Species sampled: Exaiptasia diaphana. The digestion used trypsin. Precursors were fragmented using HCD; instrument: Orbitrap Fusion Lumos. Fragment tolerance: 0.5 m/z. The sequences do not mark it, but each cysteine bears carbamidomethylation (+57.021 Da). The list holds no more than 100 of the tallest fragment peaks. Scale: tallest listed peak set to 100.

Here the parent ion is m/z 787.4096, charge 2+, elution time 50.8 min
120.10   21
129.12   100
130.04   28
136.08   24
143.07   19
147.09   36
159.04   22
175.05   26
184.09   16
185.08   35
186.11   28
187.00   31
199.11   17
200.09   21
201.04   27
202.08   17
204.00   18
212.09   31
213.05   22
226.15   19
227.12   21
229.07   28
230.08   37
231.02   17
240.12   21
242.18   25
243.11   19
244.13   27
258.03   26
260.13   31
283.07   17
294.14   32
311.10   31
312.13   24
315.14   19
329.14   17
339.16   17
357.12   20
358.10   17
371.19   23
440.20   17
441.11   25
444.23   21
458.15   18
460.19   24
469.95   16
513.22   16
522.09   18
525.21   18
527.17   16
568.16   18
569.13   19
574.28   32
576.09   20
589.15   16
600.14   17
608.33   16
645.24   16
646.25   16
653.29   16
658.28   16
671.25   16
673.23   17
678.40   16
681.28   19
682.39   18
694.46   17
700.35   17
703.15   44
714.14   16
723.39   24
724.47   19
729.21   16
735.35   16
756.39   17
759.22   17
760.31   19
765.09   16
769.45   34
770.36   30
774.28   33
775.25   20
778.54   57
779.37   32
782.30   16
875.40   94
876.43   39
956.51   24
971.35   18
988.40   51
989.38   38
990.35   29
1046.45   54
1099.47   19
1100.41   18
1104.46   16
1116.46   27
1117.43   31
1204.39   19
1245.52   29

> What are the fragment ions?
147.09 is y1 +K | 260.13 is y2 +L | 460.19 is y4 +AE | 574.28 is y5 +N | 703.15 is y6 +E | 774.28 is y7 +A | 875.40 is y8 +T | 988.40 is y9 +L | 1116.46 is y10 +Q | 1245.52 is y11 +E | 723.39 is y13++ +TV | 230.08 is b2 +QT | 329.14 is b3 +V | 458.15 is b4 +E | 129.12 is y1-H2O | 371.19 is y3-H2O | 1099.47 is y10-NH3 | 212.09 is b2-H2O | 311.10 is b3-H2O | 440.20 is b4-H2O | 441.11 is b4-NH3 | 568.16 is b5-H2O | 569.13 is b5-NH3 | 681.28 is b6-H2O | 782.30 is b7-H2O | 671.25 is a6 | 778.54 is precursor-H2O++ | 775.25 is y7 13C | 876.43 is y8 13C | 989.38 is y9 13C

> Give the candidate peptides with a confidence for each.
QTVEQLTAENAELK, 0.99

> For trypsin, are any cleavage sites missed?
No missed cleavages.

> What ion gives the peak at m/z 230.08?
The signal at m/z 230.08 is annotated b2: the first 2 residues (QT), charge 1+.

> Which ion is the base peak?
You are looking at y1-H2O at m/z 129.12, which corresponds to the last residue (K), charge 1+ after loss of water.

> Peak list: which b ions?
b2, b3 and b4.